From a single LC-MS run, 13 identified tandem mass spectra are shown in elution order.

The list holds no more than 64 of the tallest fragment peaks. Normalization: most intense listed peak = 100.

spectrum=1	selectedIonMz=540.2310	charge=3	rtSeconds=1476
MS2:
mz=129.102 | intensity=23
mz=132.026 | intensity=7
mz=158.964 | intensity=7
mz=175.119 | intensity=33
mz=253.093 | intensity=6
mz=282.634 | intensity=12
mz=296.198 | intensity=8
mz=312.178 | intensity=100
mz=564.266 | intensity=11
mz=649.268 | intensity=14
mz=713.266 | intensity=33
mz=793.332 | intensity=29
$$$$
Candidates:
#1 [+42.0106]-M[+15.9949]DRDHINDHDHR (confidence 0.90)
Bond coverage: 5 of 11
Ions assigned:
y2	312.18
y1	175.12
b5	713.27
y6	793.33
b5-CH4SO	649.27
y4++	282.63
y4	564.27
internal DH	253.09

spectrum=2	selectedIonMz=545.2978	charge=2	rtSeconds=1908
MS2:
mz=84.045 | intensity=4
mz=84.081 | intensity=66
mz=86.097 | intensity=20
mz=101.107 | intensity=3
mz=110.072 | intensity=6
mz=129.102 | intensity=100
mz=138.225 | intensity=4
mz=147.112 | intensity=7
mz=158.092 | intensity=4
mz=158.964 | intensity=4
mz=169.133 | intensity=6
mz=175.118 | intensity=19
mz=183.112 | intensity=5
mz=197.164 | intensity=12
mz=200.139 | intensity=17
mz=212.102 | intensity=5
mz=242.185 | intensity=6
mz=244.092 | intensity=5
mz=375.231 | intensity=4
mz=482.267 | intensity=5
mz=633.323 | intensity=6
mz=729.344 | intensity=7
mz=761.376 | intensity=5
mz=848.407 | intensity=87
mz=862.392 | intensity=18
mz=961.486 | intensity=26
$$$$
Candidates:
#1 KISQEEVTR (confidence 0.99)
Bond coverage: 6 of 8
Ions assigned:
y7	848.41
imm. K-NH3	84.08
y8	961.49
imm. L/I	86.10
y1	175.12
y5	633.32
b2	242.19
y6	761.38
y1-NH3	158.09
y3	375.23
imm. E-H2O	84.05
a1	101.11

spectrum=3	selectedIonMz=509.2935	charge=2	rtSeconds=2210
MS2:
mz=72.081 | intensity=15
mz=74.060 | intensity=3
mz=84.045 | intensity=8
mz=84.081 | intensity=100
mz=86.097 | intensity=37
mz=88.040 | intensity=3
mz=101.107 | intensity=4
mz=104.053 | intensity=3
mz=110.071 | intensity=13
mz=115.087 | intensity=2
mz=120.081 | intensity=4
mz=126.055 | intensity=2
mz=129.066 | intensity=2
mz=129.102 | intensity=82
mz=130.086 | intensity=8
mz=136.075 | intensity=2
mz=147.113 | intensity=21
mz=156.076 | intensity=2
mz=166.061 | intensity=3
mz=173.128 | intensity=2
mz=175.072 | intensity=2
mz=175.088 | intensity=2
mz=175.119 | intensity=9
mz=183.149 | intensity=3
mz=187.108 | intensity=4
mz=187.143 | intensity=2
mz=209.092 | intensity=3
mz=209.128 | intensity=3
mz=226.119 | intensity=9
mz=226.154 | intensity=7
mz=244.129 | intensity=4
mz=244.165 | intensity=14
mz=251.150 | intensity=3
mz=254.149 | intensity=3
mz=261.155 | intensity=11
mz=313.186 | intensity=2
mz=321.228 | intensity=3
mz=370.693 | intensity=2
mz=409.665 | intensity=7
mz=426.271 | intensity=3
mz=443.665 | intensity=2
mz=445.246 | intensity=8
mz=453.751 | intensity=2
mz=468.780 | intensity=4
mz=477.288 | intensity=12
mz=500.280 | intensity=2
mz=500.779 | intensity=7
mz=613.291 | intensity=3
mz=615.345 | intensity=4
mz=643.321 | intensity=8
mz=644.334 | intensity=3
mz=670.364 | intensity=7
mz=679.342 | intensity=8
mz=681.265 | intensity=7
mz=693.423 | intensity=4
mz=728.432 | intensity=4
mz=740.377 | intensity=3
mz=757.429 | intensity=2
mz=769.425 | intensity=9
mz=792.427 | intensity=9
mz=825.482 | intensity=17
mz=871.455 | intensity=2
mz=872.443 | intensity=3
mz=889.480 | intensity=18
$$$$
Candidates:
#1 KPLSM[+15.9949]ALNK (confidence 0.99)
Bond coverage: 6 of 8
Ions assigned:
imm. K-NH3	84.08
y1-H2O	129.10
imm. L/I	86.10
y1	147.11
y8	889.48
y8-CH4SO	825.48
y2	261.16
y7	792.43
y1-NH3	130.09
y6	679.34
y8++	445.25
b2	226.15
precursor-NH3++	500.78
a1	101.11
y7-CH4SO	728.43
y6-CH4SO	615.35
y2-NH3	244.13
imm. M	104.05
b4	426.27
b3-H2O	321.23
b2-NH3	209.13
b7	757.43
precursor-H2O++	500.28

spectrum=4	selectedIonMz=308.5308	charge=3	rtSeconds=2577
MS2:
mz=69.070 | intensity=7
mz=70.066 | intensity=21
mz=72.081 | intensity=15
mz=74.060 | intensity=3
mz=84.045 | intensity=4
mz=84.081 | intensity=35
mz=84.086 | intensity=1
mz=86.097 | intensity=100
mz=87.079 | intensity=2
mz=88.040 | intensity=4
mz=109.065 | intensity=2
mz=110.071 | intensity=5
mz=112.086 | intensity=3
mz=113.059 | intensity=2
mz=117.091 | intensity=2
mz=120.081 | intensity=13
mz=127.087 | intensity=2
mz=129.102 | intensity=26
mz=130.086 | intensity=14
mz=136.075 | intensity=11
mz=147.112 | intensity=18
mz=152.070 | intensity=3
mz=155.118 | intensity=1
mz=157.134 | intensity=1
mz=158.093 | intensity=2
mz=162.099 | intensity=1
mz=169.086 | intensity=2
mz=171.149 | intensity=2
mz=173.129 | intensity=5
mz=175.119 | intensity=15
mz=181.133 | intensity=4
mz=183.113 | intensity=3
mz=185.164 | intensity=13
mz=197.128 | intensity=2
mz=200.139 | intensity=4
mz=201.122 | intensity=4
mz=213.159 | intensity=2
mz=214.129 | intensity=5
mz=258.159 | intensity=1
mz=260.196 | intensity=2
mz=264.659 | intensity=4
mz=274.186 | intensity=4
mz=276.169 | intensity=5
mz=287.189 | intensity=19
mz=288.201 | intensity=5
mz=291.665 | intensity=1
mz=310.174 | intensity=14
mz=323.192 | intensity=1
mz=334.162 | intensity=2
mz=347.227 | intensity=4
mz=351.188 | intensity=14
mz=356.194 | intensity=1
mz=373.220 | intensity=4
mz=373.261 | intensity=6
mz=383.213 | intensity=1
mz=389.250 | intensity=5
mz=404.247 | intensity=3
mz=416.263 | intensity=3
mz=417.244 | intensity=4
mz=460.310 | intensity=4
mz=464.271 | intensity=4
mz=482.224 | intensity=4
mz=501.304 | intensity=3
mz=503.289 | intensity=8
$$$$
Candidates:
#1 GRHILSIK (confidence 0.99)
Bond coverage: 6 of 7
Ions assigned:
imm. L/I	86.10
imm. K-NH3	84.08
y1-H2O	129.10
y1	147.11
b3	351.19
y1-NH3	130.09
imm. H	110.07
b2	214.13
y4	460.31
b4	464.27
y3	347.23
y1++	74.06
imm. R-NH3	112.09
y2	260.20
b3-NH3	334.16
a3	323.19

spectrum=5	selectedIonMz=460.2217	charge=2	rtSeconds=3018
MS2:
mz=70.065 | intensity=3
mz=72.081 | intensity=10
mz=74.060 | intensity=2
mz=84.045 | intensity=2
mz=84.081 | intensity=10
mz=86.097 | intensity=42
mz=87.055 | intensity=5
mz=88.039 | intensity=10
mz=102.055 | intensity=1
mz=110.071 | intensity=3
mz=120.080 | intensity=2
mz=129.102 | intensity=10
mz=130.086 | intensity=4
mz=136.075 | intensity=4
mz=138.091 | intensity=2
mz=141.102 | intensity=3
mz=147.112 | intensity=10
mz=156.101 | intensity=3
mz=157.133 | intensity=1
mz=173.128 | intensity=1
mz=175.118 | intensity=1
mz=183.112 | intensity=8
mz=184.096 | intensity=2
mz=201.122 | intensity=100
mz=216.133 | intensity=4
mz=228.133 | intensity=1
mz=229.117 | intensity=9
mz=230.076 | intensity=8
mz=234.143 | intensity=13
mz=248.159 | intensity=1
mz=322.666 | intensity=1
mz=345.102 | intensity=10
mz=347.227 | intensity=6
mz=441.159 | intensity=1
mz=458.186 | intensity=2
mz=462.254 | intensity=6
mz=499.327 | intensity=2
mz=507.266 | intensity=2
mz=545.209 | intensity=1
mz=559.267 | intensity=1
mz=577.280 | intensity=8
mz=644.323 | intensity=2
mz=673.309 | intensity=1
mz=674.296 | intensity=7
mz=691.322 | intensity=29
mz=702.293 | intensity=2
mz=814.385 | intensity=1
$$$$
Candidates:
#1 DLNDDLSK (confidence 0.99)
Bond coverage: 6 of 7
Ions assigned:
a2	201.12
imm. L/I	86.10
y6	691.32
y2	234.14
internal NDD	345.10
y1	147.11
y1-H2O	129.10
a1	88.04
imm. K-NH3	84.08
b2	229.12
y5	577.28
internal ND	230.08
y6-NH3	674.30
y3	347.23
y4	462.25
imm. N	87.06
y1-NH3	130.09
y2-H2O	216.13
b4	458.19
b4-NH3	441.16
y5-H2O	559.27
internal LN	228.13
y6-H2O	673.31

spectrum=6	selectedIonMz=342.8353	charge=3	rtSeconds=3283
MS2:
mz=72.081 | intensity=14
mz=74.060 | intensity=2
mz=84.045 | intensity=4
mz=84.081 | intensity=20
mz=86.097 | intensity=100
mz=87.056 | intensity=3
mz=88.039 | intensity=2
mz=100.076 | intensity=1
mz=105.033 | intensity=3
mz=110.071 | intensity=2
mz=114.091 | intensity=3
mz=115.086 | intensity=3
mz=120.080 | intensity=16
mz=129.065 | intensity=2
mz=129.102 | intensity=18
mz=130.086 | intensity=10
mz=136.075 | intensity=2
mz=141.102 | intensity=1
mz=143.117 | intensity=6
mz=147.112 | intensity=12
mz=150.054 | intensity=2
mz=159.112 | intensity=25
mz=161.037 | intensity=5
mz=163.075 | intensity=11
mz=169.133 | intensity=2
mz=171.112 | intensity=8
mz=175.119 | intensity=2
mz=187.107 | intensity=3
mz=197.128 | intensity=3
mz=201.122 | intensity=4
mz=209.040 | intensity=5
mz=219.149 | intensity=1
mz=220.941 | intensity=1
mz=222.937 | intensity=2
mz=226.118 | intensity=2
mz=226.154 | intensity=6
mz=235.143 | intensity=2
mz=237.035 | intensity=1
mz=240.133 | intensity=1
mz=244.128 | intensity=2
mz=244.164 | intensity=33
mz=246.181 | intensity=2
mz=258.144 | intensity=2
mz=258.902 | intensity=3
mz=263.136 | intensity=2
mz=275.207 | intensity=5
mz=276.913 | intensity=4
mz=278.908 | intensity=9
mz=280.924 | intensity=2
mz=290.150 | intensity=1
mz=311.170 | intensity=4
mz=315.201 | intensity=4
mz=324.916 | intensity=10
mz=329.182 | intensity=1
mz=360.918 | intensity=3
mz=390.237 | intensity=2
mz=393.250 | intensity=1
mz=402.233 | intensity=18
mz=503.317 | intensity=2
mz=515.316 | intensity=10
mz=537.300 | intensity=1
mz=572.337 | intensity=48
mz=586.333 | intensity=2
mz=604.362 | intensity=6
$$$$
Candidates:
#1 SVSC[+45.9877]TLDKK (confidence 0.99)
Bond coverage: 6 of 8
Ions assigned:
imm. L/I	86.10
a2	159.11
imm. K-NH3	84.08
y1-H2O	129.10
imm. V	72.08
y1	147.11
y1-NH3	130.09
y5	604.36
y2	275.21
b2	187.11
y3	390.24
y1++	74.06
y4	503.32
imm. D	88.04
Likely co-fragmented peptide: LGISAPK, charge 2, m/z 343.22; its peaks: b2 171.11, y2 244.16, y3 315.20, y4 402.23, y5 515.32, y6 572.34

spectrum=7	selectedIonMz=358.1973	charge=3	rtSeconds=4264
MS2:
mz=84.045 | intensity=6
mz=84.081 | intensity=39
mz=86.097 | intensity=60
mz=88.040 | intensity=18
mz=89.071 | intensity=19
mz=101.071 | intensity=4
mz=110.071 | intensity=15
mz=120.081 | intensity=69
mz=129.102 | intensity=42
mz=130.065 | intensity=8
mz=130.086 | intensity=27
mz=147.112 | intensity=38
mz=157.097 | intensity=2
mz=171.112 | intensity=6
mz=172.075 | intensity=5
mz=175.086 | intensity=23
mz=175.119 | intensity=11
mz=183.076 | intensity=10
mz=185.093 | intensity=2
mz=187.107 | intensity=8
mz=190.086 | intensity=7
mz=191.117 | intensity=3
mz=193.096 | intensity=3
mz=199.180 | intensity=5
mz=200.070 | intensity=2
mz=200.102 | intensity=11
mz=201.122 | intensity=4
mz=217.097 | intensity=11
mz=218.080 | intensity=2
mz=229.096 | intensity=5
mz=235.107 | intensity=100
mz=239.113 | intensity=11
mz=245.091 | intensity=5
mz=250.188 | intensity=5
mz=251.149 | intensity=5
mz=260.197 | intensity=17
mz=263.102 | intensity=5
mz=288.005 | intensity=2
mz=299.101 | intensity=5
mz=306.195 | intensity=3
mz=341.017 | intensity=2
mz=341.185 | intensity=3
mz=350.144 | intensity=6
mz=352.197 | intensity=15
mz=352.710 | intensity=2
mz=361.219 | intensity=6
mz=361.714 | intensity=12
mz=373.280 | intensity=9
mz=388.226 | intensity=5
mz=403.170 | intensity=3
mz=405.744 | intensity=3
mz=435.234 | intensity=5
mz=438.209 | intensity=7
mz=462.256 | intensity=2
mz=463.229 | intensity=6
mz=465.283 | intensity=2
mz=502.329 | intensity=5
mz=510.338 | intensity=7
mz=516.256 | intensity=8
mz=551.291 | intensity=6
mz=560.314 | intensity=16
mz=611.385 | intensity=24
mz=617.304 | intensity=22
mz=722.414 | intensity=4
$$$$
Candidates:
#1 DFAQTHILK (confidence 0.99)
Bond coverage: 6 of 8
Ions assigned:
a2	235.11
imm. F	120.08
imm. L/I	86.10
y1-H2O	129.10
imm. K-NH3	84.08
y1	147.11
y1-NH3	130.09
y5	611.39
a1	88.04
y2	260.20
precursor-H2O+++	352.20
imm. H	110.07
y6-NH3++	361.71
internal AQ	200.10
internal TH	239.11
y3	373.28
internal AQTH	438.21
y4	510.34
imm. Q-NH3	84.05
y6-H2O++	361.22
internal HI	251.15
b2	263.10
b2-H2O	245.09
y6-NH3	722.41
imm. Q	101.07
y7++	405.74
y5++	306.20
internal THIL	465.28

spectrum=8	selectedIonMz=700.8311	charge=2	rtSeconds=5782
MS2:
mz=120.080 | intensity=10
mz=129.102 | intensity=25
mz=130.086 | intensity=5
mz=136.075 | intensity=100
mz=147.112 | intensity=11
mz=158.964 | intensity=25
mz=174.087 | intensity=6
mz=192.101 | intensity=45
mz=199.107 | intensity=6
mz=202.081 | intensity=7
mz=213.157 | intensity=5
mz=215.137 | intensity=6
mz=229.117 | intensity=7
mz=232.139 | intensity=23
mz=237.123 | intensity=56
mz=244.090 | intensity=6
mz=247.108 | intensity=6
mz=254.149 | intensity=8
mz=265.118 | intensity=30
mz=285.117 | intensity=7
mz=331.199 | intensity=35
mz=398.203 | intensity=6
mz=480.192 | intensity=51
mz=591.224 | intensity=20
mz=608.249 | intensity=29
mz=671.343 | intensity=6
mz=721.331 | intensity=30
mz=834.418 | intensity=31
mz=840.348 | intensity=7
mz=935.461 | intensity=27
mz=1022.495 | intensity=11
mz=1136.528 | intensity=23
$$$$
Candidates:
#1 YTNSTLIQC[+45.9877]PSK (confidence 0.99)
Bond coverage: 9 of 11
Ions assigned:
imm. Y	136.08
a2	237.12
y4	480.19
y3	331.20
y7	834.42
y6	721.33
b2	265.12
y5	608.25
y8	935.46
y1-H2O	129.10
y10	1136.53
y5-NH3	591.22
y1	147.11
y9	1022.50
internal NS	202.08
internal NS-CO	174.09
internal TL	215.14
b2-H2O	247.11
y1-NH3	130.09

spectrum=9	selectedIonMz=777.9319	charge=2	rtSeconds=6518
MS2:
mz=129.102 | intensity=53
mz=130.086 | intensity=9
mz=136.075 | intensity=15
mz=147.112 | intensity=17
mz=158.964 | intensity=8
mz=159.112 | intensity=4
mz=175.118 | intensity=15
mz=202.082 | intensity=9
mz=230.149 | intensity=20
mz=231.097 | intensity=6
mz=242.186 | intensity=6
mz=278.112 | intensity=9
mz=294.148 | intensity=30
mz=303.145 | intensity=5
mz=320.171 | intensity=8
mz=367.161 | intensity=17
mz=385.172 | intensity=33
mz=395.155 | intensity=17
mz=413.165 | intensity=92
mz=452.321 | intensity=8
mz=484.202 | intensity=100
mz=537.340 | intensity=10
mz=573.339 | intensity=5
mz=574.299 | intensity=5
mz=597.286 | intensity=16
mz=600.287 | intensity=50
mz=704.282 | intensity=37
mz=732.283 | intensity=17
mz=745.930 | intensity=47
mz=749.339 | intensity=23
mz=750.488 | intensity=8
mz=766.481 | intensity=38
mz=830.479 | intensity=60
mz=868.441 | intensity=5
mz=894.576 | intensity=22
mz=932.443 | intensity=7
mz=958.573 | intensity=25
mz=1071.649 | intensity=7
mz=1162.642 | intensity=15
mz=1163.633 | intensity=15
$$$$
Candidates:
#1 [-17.0265]-QDSVAIKPIINVM[+15.9949]K (confidence 0.99)
Bond coverage: 7 of 13
Ions assigned:
b5	484.20
b4	413.17
y7	830.48
y1-H2O	129.10
precursor-CH4SO++	745.93
y7-CH4SO	766.48
a4	385.17
y2	294.15
y8	958.57
y8-CH4SO	894.58
y2-CH4SO	230.15
b4-H2O	395.16
y1	147.11
b6	597.29
b11	1162.64
internal PIINV	537.34
y1-NH3	130.09
internal IKPI	452.32
y9	1071.65
internal IK	242.19

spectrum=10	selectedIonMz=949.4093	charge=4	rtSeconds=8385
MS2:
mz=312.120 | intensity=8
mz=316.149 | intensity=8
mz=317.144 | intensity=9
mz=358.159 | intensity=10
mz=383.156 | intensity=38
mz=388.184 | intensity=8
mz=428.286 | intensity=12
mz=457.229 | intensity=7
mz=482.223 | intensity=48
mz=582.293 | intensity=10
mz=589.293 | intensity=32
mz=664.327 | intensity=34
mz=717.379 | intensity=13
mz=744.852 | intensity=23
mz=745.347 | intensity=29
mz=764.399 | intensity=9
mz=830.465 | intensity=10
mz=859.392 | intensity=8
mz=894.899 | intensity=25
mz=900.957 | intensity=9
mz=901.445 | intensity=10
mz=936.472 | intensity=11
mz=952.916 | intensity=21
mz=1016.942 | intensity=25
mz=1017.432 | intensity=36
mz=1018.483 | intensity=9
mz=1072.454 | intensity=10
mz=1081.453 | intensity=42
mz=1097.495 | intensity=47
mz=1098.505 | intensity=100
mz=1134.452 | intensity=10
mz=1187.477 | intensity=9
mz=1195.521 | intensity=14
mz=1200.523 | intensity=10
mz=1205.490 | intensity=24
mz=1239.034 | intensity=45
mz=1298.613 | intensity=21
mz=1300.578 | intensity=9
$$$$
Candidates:
#1 SSAAASDNDSIDAISDLEEDANDGLVDRDEDEGVER (confidence 0.90)
Bond coverage: 12 of 35
Ions assigned:
y22++	1239.03
y19++	1081.45
y5	589.29
y13++ M+1	745.35
y16++	894.90
y18++	1016.94
b13	1205.49
y13++	744.85
y21++	1195.52
internal DLE	358.16
b12	1134.45
y19-H2O++	1072.45
b14-H2O	1300.58
b4	317.14
b13-H2O	1187.48
y15++	859.39
b5	388.18
internal DSI	316.15

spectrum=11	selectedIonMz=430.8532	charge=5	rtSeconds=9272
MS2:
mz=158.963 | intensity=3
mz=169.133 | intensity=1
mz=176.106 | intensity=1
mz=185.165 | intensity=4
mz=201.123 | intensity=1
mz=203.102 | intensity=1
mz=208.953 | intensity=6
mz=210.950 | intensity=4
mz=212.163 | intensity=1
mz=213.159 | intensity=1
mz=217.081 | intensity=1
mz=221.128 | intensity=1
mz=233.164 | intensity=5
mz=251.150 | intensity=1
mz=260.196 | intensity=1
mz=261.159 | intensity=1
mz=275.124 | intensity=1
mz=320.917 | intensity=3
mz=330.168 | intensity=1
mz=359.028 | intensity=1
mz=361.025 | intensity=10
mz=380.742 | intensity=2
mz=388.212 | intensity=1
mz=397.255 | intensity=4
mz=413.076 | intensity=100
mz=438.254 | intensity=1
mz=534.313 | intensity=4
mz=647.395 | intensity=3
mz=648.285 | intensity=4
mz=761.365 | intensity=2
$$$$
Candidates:
#1 LFTEVKPVLFTDLIHHLK (confidence 0.90)
Bond coverage: 7 of 17
Ions assigned:
a2	233.16
y4	534.31
y3	397.26
y5	647.40
y6++	380.74
y2	260.20
b2	261.16
y7++	438.25

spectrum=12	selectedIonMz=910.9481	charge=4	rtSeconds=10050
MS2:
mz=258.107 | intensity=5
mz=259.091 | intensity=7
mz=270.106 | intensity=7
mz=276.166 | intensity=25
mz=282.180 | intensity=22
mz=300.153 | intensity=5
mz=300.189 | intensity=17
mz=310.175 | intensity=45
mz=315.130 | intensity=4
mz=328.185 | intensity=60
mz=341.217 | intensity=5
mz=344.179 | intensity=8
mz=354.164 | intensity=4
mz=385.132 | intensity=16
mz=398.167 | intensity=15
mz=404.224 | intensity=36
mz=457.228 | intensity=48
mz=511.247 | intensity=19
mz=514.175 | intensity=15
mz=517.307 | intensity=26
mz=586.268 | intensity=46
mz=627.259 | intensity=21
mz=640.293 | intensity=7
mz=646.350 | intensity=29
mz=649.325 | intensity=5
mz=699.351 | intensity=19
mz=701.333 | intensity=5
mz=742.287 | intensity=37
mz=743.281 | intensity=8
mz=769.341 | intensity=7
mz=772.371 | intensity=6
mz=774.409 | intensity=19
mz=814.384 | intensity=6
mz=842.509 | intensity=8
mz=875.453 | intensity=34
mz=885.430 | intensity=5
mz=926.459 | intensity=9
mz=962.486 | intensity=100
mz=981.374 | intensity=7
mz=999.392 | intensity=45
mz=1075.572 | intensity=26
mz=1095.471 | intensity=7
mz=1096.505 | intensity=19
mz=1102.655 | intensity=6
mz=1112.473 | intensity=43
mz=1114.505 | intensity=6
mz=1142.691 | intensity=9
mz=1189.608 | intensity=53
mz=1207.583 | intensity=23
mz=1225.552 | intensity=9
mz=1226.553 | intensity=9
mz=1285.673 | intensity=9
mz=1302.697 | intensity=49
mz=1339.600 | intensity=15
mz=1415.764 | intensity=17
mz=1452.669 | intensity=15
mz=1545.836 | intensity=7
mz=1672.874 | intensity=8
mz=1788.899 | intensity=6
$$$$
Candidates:
#1 [+42.0106]-ATLEELDAQTLPGDDELDQEILNLSTQELQTR (confidence 0.99)
Bond coverage: 17 of 31
Ions assigned:
y8	962.49
b3	328.19
y10	1189.61
y11	1302.70
b4	457.23
b5	586.27
b3-H2O	310.18
y3	404.22
y7	875.45
y5	646.35
y4	517.31
y9	1075.57
y2	276.17
y21++	1207.58
internal PGDDEL	627.26
y6	774.41
b10-H2O	1096.51
b6	699.35
a3	300.19
internal PGDD	385.13
internal PGDDE	514.18
y11-NH3	1285.67
internal TLE	344.18
y14	1672.87
internal EE	259.09
internal PGD	270.11
b7	814.38
internal ILN	341.22
internal LDA	300.15
internal QE	258.11
internal DAQ	315.13

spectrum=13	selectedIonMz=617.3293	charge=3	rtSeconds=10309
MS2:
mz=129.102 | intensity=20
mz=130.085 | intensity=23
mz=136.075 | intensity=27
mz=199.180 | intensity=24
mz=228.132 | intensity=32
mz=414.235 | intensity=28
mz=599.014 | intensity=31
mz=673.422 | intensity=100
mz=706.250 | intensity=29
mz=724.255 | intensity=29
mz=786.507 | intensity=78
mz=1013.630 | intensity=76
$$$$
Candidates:
#1 EDSMNFINLLSNVLIK (confidence 0.90)
Bond coverage: 4 of 15
Ions assigned:
y6	673.42
y7	786.51
y9	1013.63
b6	724.26
b6-H2O	706.25
internal LSNV	414.24
y1-NH3	130.09
y1-H2O	129.10

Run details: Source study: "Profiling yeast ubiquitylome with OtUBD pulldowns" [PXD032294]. Sample source (organism): Saccharomyces cerevisiae. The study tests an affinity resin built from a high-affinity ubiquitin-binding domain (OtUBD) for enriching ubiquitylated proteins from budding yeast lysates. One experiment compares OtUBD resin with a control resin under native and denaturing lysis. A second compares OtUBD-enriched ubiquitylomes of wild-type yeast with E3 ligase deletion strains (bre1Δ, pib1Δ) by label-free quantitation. The sample: material: whole cell lysate, affinity pulldown eluate; medium: YPD; time: mid-exponential phase. Enzyme used for proteolysis: trypsin. Instrument: Q Exactive.